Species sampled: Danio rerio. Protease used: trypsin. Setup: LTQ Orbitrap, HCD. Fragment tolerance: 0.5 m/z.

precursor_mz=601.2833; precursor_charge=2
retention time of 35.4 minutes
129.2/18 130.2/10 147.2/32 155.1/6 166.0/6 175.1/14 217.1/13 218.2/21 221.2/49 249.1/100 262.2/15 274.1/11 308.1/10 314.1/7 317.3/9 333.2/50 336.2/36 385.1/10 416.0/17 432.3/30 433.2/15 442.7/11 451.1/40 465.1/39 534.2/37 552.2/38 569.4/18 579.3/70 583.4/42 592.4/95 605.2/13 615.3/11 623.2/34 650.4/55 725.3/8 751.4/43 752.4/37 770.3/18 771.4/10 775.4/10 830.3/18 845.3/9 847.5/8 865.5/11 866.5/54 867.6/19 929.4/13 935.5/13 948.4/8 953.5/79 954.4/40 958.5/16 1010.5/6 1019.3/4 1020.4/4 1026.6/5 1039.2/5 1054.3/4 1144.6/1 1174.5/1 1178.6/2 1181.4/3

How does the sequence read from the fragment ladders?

The 2+ precursor ion, m/z 601.2833, has neutral mass 1200.552 Da.

y series, read from the C-terminus, beginning at water plus a proton (19.018):
y1 175.1: +156.1 = R
y2 262.2: +87.1 = S
y3 333.2: +71.0 = A
y4 432.3: +99.1 = V
y5 579.3: +147.0 = F
y6 650.4: +71.1 = A
y7 751.4: +101.0 = T
y8 866.5: +115.1 = D
y9 953.5: +87.0 = S
MH+ exceeds the last y ion by 248.1, corresponding to a gap that could be F + T, or M(+15.99) + T

b-ion series, N-terminus onward, starting at 1.007 (a proton):
b2 249.1: +248.1 = a gap that could be F + T, or M(+15.99) + T
b3 336.2: +87.1 = S
b4 451.1: +114.9 = D
b5 552.2: +101.1 = T
b6 623.2: +71.0 = A
b7 770.3: +147.1 = F

Result: [gap 248.1]SDTAFVASR, incomplete where a mass is shown.

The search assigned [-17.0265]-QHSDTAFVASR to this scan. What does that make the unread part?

- [-17.0265]-QH: calculated 248.091, observed 248.1
Calculated mass 1200.552 Da; observed 1200.552 Da.

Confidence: 99%
Peak annotations:
175.1	y1
221.2	a2
249.1	b2
262.2	y2
308.1	a3
333.2	y3
336.2	b3
432.3	y4
451.1	b4
534.2	b5-18
552.2	b5
579.3	y5
592.4	precursor-18^2+
605.2	b6-18
623.2	b6
650.4	y6
751.4	y7
770.3	b7
771.4	b7 13C
866.5	y8
867.6	y8 13C
935.5	y9-18
953.5	y9
954.4	y9 13C
1010.5	b10-17